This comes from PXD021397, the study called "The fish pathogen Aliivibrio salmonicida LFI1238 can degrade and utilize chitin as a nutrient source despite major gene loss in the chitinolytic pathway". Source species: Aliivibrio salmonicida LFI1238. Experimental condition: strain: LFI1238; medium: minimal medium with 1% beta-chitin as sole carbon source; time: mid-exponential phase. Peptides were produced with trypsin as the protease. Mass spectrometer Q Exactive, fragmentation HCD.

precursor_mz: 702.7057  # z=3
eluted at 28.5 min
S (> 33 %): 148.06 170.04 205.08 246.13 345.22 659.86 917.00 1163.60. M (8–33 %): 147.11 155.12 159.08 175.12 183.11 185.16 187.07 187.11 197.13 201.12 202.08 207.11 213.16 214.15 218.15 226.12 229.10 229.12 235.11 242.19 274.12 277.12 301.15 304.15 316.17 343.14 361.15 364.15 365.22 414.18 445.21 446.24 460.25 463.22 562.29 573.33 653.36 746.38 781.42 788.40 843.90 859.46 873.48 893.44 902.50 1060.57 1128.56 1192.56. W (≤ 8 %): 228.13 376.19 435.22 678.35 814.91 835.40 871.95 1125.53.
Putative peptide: C[Carbamidomethyl]LSALKDQRVEAEQLFAK
Confidence: fairly high, 90%
Other possibilities: n/a
Theoretical neutral mass: 2105.0939 Da; Explained intensity: 30%; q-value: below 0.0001; Protein match: 6-phosphogluconate dehydrogenase, decarboxylating (gnd, B6ERV5); Protein positions: 288-305; Organism: Aliivibrio salmonicida; Precursor neutral mass: 2105.095 Da; Stretches of unproven order: C1-L2, A4-L5, K6-D7, Q8-Q14
Fragment matches:
m/z 147.11: y1+
m/z 218.15: y2+
m/z 365.22: y3+
m/z 183.11: y3++
m/z 659.86: y11++
m/z 781.42: y13++
m/z 873.48: y15++
m/z 917.00: y16++
m/z 274.12: b2+
m/z 361.15: b3+
m/z 788.40: b7+
m/z 814.91: b14++
m/z 201.12: y2-NH3+
m/z 343.14: b3-H2O+
m/z 414.18: b4-H2O+
m/z 246.13: a2+
m/z 460.25: internal QLFA